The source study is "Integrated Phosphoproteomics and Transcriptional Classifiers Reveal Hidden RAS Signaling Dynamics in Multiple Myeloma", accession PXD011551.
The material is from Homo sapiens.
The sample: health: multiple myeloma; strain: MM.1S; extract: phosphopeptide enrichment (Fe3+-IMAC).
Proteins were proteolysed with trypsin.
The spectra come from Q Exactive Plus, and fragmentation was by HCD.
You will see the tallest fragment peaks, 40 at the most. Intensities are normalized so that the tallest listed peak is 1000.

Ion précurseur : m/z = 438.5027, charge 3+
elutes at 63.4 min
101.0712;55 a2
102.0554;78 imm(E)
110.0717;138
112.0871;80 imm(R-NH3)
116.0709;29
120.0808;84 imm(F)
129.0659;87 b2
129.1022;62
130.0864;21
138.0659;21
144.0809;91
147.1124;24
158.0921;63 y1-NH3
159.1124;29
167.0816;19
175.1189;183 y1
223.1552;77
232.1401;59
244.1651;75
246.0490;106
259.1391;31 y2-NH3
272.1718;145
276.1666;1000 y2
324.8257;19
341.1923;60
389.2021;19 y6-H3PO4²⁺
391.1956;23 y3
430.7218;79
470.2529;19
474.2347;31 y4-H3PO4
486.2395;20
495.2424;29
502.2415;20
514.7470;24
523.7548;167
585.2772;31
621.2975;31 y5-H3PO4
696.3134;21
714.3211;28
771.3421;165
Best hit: AGET(ph)RFT(ph)DTR (prob. 0.99)
Modifications: phosphorylation on T4 and phosphorylation on T7; Precursor error: +1.0 ppm; Explained intensity: 53%; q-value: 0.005; Organism: Homo sapiens